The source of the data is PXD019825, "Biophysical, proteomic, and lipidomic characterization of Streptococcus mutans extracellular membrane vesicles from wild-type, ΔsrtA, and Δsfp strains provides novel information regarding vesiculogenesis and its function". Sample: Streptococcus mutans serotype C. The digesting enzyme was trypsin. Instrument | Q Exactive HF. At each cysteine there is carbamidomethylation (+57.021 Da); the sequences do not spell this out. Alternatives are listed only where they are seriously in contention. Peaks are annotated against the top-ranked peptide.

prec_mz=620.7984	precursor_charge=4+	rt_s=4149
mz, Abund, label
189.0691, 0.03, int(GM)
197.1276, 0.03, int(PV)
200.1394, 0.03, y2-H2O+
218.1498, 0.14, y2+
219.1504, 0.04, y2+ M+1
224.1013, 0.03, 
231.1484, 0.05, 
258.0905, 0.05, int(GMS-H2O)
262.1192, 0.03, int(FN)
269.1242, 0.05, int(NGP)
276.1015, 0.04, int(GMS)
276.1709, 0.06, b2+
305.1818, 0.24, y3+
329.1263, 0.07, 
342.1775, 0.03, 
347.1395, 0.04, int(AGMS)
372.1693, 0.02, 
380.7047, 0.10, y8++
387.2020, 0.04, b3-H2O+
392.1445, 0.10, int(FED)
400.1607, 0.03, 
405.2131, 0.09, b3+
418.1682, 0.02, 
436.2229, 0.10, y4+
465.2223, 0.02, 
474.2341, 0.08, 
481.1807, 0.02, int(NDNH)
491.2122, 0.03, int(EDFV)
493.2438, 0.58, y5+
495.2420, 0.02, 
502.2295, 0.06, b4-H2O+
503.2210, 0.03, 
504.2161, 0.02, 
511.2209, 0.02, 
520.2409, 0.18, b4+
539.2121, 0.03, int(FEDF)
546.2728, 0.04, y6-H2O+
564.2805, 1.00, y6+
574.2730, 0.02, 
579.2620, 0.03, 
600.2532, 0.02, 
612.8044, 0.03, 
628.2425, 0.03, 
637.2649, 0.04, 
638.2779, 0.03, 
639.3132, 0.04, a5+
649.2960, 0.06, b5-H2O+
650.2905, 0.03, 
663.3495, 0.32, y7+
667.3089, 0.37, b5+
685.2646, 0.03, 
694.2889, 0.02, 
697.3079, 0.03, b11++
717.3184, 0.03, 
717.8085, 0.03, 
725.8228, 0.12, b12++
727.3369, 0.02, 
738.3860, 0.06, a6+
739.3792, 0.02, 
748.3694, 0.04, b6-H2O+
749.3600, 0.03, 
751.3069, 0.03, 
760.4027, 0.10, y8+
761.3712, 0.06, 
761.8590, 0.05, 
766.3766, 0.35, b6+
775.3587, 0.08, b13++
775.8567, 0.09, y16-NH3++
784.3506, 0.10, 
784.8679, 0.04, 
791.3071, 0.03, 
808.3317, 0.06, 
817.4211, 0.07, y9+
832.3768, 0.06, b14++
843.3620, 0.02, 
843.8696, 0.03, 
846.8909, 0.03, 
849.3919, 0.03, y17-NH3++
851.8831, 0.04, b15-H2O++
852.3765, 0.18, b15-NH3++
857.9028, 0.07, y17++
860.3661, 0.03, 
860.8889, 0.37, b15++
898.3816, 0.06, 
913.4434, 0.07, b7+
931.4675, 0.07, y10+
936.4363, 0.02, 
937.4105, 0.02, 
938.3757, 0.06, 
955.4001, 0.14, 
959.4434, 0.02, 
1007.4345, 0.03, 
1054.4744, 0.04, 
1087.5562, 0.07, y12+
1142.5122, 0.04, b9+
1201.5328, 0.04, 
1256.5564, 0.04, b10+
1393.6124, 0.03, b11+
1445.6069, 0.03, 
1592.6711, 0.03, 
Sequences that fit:
#1 KFEDFVFNDNHGVNGPVAGMSAK, probability 0.99
PTMs: none
Precursor mass error: +2.2 ppm
Share of listed intensity explained: 76%
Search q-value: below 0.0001
Taxon: Streptococcus mutans
Precursor neutral mass: 2479.164 Da
Order taken from the database: K1-F2, N8-D9, A22-K23